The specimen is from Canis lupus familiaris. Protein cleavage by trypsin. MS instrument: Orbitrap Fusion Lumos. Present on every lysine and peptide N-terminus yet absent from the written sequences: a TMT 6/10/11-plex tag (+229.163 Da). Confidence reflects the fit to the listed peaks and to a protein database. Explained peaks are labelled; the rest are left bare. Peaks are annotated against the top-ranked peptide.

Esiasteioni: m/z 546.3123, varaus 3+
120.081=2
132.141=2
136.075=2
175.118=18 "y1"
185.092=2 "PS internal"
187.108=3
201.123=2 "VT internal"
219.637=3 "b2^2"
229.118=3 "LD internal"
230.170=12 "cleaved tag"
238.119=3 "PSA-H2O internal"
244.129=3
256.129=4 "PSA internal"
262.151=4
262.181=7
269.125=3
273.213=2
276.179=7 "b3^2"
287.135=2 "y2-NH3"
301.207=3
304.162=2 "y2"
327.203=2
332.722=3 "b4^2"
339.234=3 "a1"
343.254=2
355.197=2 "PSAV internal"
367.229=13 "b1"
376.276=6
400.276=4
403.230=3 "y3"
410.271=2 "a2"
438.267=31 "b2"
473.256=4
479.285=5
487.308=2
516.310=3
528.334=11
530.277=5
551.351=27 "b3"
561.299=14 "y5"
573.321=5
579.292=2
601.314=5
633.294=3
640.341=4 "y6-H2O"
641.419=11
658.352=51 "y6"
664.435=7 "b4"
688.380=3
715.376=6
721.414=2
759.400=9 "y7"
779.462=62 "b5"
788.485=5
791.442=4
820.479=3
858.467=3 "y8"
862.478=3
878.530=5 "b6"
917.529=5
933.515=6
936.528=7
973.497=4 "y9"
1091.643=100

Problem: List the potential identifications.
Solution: HALLDVTPSAVER, probability 0.99

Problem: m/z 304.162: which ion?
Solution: That peak, m/z 304.162, is y2: the last 2 residues (ER), charge 1+.

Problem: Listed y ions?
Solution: y1, y2, y3, y5, y6, y7, y8 and y9.